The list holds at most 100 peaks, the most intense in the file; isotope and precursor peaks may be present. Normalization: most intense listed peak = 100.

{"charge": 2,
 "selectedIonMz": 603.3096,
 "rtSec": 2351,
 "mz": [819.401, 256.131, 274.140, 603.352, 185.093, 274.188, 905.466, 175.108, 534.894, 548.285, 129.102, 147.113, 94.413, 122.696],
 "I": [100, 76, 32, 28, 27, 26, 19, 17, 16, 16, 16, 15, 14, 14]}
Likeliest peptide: TTALPSSGSAASR 0.90
Elemental formula: C48H84N16O20
Mass error: -0.1 ppm
Taxon: Leishmania tarentolae
Observed mass: 1204.605 Da
Labelled peaks: a2 (175.11); b2-H2O (185.09); b3-H2O (256.13); b3 (274.14); y6 (548.29); y9 (819.40)

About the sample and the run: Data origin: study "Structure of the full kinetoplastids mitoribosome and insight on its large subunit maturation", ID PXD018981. Organisms in this study: Leishmania tarentolae and Trypanosoma cruzi cruzi. Protein cleavage by trypsin. The measurements were made on Q Exactive.